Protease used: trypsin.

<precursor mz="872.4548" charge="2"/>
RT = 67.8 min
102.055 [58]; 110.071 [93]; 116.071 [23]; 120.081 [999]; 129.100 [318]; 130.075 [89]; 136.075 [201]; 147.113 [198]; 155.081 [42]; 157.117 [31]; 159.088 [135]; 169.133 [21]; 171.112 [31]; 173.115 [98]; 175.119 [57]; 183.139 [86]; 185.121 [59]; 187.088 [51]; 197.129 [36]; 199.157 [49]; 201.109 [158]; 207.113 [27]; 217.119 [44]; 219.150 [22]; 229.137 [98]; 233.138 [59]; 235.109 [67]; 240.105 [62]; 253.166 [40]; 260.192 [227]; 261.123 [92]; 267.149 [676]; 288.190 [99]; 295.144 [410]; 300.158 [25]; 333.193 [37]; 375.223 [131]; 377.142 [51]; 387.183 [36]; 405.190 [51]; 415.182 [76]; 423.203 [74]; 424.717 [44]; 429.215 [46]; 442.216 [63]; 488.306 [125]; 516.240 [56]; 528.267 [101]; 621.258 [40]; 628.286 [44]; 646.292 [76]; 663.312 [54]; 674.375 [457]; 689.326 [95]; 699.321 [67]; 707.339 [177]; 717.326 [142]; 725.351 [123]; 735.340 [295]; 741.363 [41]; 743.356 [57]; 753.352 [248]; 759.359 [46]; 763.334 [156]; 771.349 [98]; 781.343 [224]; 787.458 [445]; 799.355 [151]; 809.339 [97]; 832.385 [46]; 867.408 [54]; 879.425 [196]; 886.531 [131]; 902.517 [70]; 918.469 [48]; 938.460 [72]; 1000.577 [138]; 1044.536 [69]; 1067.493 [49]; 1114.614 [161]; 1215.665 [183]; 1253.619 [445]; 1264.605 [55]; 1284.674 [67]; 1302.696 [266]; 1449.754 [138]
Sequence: FFFSTNNVIGEIDIK
ID confidence: 99%
Formula: C82H122N18O24
Theoretical neutral mass: 1742.8879 Da
Error: +4.1 ppm
Explained intensity: 46%
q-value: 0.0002
Peptide ends: one end was not made by the enzyme
Fragment annotation: imm. E = 102.06 | imm. F = 120.08 | y1 = 147.11 | int. IG = 171.11 | int. FS-CO = 207.11 | int. FS = 235.11 | y2 = 260.19 | a2 = 267.15 | b2 = 295.14 | int. IGE = 300.16 | y3 = 375.22 | int. GEID = 415.18 | b3 = 442.22 | y4 = 488.31 | y6 = 674.38 | y7 = 787.46 | y8 = 886.53 | y9 = 1000.58 | y10 = 1114.61 | y11 = 1215.67 | y12-H2O = 1284.67 | y12 = 1302.70 | y13 = 1449.75